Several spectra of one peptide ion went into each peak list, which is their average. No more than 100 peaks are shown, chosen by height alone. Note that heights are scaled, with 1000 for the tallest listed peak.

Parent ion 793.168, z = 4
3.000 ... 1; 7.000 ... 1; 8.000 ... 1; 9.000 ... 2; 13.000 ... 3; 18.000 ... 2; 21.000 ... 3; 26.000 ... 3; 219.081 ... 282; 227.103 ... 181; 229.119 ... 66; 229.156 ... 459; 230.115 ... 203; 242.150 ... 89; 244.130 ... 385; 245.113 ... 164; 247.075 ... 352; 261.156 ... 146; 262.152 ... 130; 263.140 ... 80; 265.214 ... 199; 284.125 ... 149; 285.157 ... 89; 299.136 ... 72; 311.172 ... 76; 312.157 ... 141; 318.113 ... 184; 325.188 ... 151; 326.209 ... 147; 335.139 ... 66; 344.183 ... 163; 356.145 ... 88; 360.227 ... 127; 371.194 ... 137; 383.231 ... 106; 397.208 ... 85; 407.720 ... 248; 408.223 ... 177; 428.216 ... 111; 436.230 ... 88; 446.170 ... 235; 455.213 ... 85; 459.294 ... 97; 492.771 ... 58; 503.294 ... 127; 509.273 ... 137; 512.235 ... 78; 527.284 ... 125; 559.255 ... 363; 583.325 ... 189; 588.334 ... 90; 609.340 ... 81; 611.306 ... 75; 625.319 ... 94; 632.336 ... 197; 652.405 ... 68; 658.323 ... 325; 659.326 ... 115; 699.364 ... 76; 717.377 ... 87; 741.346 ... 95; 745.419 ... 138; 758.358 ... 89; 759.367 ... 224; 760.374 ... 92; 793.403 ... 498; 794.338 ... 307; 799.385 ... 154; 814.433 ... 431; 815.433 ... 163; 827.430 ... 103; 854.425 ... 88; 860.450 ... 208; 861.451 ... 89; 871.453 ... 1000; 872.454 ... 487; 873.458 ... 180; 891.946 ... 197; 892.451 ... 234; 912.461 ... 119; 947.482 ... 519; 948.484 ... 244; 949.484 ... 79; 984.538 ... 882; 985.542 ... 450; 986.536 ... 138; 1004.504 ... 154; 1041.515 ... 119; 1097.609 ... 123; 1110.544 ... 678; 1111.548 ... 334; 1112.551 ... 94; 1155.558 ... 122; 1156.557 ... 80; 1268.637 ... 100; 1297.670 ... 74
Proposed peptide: DMAQLVTPNITLINTMTNTILGPEEVVNK
Probability: 99%
Modifications: none
Backbone bonds with an ion: 14 of 28
Protein match: DNA polymerase I (polA, P00582)
Residues: 140-168
Fragment matches: a2 = 219.081; PE internal = 227.103; EV internal = 229.119; QL internal = 242.150; y2-NH3 = 244.130; b2 = 247.075; y2 = 261.156; GPE internal = 284.125; b3 = 318.113; PNI internal = 325.188; PEE internal = 356.145; y3 = 360.227; LGPE internal = 397.208; y7 2+ = 407.720; y7 2+ isotope = 408.223; y8 2+ = 436.230; b4 = 446.170; PEEV internal = 455.213; y4 = 459.294; y9 2+ = 492.771; b5 = 559.255; y5 = 588.334; PNITLI internal = 652.405; b6 = 658.323; b6 isotope = 659.326; y6-H2O = 699.364; y6 = 717.377; b7 = 759.367; b7 isotope = 760.374; y7 = 814.433; y7 isotope = 815.433; y8-NH3 = 854.425; y8 = 871.453; y8 isotope = 872.454; y8 2nd isotope = 873.458; y9 = 984.538; y9 isotope = 985.542; y9 2nd isotope = 986.536

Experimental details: Sample from Escherichia coli. Fragmentation technique: HCD.